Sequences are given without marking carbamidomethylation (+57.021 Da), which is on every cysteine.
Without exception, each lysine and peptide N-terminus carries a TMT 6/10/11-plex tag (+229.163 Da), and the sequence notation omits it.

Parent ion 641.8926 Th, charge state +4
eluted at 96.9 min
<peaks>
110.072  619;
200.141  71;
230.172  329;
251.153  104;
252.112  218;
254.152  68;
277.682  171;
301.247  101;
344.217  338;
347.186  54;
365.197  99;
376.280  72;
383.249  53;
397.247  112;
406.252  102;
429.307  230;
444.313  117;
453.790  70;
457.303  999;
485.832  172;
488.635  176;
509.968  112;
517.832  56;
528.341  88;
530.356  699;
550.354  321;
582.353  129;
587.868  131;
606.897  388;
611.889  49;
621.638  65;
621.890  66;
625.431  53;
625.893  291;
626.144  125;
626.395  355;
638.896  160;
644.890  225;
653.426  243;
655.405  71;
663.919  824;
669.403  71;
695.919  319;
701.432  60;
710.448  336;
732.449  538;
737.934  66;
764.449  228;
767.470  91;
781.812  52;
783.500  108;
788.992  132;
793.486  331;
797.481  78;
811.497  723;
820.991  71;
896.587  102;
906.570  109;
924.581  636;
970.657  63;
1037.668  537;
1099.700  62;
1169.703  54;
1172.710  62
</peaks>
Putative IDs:
- NIPVGTLLHNIEM[+15.9949]KPGK [99%]
PTMs: oxidation on M13
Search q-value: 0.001
Protein: Large ribosomal subunit protein uL2 (rplB, B8G1W9)
Neutral mass: 2563.541 Da
Ions assigned: b2 457.30 | y8-CH4SO(2+) 663.92 | b6 811.50 | y3 530.36 | b7 924.58 | immonium H 110.07 | y9-CH4SO(2+) 732.45 | b8 1037.67 | y7-CH4SO(2+) 606.90 | precursor-CH4SO(4+) 13C2 626.40 | b1 344.22 | b5 710.45 | b6-H2O 793.49 | intact tag 230.17 | y6-CH4SO(2+) 550.35 | y8(2+) 695.92 | precursor-CH4SO(4+) 625.89 | b4 653.43 | a2 429.31 | y9(2+) 764.45 | b10(2+) 644.89 | internal HN 252.11 | y5-CH4SO(2+) 485.83 | y7(2+) 638.90 | y10-CH4SO(2+) 788.99 | b9(2+) 587.87 | y6(2+) 582.35 | precursor-CH4SO(4+) 13C 626.14 | y4(2+) 444.31 | y9(3+) 509.97 | b7-H2O 906.57 | a6 783.50 | internal LH 251.15 | a7 896.59 | internal LHN 365.20 | y1 376.28 | y10(2+) 820.99 | internal PVG 254.15 | y5-CH4SO 970.66 | y6-CH4SO 1099.70 | b11(2+) 701.43 | y5(2+) 517.83 | a4 625.43

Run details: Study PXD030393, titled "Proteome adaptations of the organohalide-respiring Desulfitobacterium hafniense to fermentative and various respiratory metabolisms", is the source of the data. Biological source: Desulfitobacterium hafniense DCB-2. Sample details: strain: DCB-2; material: cells; extract: OFF-Gel peptide fraction; fraction: 11. Enzyme: trypsin. Instrument = Orbitrap Fusion Lumos; fragmentation = HCD.